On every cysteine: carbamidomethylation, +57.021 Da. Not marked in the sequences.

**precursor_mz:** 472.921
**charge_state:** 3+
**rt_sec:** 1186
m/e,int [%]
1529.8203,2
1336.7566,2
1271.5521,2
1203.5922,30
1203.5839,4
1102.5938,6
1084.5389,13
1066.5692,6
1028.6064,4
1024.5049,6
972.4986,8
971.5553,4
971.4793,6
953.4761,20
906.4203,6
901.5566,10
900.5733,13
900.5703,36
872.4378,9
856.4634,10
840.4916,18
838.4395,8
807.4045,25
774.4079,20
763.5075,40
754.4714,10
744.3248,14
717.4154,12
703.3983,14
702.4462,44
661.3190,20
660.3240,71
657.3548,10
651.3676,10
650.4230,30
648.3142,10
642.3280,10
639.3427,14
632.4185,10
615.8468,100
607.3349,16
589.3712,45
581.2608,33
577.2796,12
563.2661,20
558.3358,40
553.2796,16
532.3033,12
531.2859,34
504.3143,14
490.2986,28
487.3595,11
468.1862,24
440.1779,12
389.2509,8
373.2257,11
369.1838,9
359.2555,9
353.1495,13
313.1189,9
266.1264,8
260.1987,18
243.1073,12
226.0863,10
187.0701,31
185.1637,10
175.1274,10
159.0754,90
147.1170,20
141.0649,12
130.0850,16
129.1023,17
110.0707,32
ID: DADSQHIYKVLK
Conf.: high, 99%
Mods: none | Elemental formula: C63H101N17O20 | Explained intensity: 38% | Bond coverage: 9 of 11 | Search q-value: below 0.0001 | Residues whose order the peaks leave open: K9-V10, L11-K12
Peak identities:
- 260.1987: y2
- 487.3595: y4
- 650.4230: y5
- 763.5075: y6
- 900.5703: y7
- 1028.6064: y8
- 558.3358: y9^2
- 615.8468: y10^2
- 651.3676: y11^2
- 187.0701: b2
- 129.1023: y1-H2O
- 130.0850: y1-NH3
- 607.3349: y10-NH3^2
- 159.0754: a2
- 468.1862: internal-DSQH
- 110.0707: immonium H

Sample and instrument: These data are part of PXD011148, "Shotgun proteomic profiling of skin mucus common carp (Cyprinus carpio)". The material is from Cyprinus carpio. The sample: material: skin mucus; treatment: non-exposed control; group: non-exposed control. Protease: trypsin. For these measurements the instrument was TripleTOF 5600.